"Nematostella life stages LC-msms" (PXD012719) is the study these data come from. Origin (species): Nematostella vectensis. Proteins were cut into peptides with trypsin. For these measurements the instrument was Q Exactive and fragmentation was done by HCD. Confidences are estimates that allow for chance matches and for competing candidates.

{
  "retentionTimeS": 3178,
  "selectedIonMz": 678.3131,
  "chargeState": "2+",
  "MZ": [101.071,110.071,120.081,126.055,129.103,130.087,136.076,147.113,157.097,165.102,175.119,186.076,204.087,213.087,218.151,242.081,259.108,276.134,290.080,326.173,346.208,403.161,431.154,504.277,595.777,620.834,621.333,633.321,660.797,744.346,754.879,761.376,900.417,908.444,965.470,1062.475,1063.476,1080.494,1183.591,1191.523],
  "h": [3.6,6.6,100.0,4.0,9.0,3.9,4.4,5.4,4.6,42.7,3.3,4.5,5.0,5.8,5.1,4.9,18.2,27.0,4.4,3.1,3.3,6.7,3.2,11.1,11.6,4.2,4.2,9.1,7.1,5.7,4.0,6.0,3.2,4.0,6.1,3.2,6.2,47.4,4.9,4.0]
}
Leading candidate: FQN[+0.9840]GFQEGTQAK
Certainty: 99%
Chemical formula: C59H86N16O21 | Monoisotopic mass: 1354.6153 Da | Error: -2.7 ppm | Explained intensity: 69% | Source protein: Ribosomal protein L37 (NEMVEDRAFT_v1g244518, A7SDI8) | Protein positions: 74-85 | Protein's organism: Nematostella vectensis | Measured neutral mass: 1354.612 Da | Residues the ladder does not order: F1-Q2, G8-T9
Matched peaks:
m/z 147.11: y1
m/z 218.15: y2
m/z 346.21: y3
m/z 504.28: y5
m/z 633.32: y6
m/z 761.38: y7
m/z 908.44: y8
m/z 965.47: y9
m/z 1080.49: y10
m/z 276.13: b2
m/z 129.10: y1-H2O
m/z 130.09: y1-NH3
m/z 744.35: y7-NH3
m/z 1062.48: y10-H2O
m/z 1063.48: y10-NH3
m/z 595.78: y11-H2O++
m/z 259.11: b2-NH3
m/z 431.15: b4-NH3
m/z 101.07: imm. Q
m/z 120.08: imm. F